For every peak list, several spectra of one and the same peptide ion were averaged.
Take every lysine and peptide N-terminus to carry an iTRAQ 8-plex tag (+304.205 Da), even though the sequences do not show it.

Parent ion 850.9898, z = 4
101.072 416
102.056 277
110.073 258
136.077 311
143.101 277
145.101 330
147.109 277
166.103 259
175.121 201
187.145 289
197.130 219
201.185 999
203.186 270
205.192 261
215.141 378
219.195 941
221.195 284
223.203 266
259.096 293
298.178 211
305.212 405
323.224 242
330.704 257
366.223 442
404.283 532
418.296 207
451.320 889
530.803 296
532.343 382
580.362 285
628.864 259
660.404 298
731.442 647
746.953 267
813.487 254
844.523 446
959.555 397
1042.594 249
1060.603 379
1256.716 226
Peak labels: 451.320: y1 +K, 580.362: y2 +E, 813.487: y8^2, 404.283: b1 +V, 532.343: b2 +Q, 660.404: b3 +Q, 731.442: b4 +A, 844.523: b5 +I, 959.555: b6 +D, 1060.603: b7 +T, 1042.594: b7-H2O, 1256.716: b9-H2O, 101.072: imm(Q), 102.056: imm(E), 305.212: tag ion
Best hit: VQQAIDTITLLQM[Oxidation]EIEELKEK
Assignment confidence: 0.99
Chemical formula: C129[13C]21H258N35[15N]3O47S; Backbone bonds with an ion: 10 of 20; Residues the ladder does not order: I8-M13, E14-K19

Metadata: Species sampled: Escherichia coli. Fragmentation: HCD.